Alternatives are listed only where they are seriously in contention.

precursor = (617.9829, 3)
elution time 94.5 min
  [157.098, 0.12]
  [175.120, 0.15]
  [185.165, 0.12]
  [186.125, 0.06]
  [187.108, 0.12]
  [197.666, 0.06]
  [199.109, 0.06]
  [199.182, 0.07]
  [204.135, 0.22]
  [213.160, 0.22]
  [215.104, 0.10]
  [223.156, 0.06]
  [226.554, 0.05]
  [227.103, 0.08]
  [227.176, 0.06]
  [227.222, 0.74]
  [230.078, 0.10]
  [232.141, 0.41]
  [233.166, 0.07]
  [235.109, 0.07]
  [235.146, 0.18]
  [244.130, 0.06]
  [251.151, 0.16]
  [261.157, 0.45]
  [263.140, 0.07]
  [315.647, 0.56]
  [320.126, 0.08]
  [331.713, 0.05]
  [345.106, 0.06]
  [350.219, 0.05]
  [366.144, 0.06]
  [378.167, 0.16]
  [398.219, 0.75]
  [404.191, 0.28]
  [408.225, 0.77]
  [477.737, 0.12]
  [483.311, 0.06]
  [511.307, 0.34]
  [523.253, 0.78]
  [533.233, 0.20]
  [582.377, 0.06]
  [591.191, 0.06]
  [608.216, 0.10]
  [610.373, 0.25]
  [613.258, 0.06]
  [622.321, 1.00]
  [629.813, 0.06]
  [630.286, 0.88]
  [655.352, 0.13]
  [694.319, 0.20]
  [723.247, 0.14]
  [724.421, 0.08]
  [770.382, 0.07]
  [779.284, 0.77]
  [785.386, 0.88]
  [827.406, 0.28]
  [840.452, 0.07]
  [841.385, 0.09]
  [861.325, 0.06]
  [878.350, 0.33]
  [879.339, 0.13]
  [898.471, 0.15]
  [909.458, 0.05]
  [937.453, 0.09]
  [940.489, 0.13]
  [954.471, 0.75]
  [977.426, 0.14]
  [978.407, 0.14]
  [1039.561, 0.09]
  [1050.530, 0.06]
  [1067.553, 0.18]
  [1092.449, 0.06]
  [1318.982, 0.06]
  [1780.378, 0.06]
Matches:
- IFHIVNDDLYVDFGGK, 99%
Mods: none
Precursor mass error: +3.5 ppm
Explained intensity: 52%
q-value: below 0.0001
Protein match: Zgc:152965 (mrps28, A0JME0)
Species: Danio rerio
Fragment ions: internal IV-CO at 185.17 | y(2)-H2O at 186.13 | y(2)-NH3 at 187.11 | y(2) at 204.14 | internal IV at 213.16 | internal VD at 215.10 | internal HI-CO at 223.16 | internal ND at 230.08 | a(2) at 233.17 | internal YV-CO at 235.15 | y(3)-NH3 at 244.13 | internal HI at 251.15 | internal YV at 263.14 | internal DFG at 320.13 | internal NDD at 345.11 | internal HIV at 350.22 | internal YVD at 378.17 | b(3) at 398.22 | y(4) at 408.23 | b(8)²⁺ at 477.74 | a(4) at 483.31 | b(4) at 511.31 | y(5) at 523.25 | a(5) at 582.38 | b(5) at 610.37 | y(6) at 622.32 | b(6) at 724.42 | y(7) at 785.39 | y(8) at 898.47 | b(8)-NH3 at 937.45 | b(8) at 954.47 | a(9) at 1039.56 | b(9)-NH3 at 1050.53 | b(9) at 1067.55

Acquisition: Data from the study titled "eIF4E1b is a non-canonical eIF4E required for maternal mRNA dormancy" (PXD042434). The sample analysed here came from Danio rerio. The study asks how the germline-specific cap-binding protein eIF4E1b stores and represses maternal mRNAs in zebrafish. Interaction partners were identified by anti-GFP immunoprecipitation with mass spectrometry from oocytes and embryos expressing GFP-tagged eIF4E1b or eIF4E1c, with wild-type lysates as bead controls. TMT proteomics of embryo stages and proteomics of mutant gonads were also performed. Cleaved with trypsin. Fragmentation type: HCD.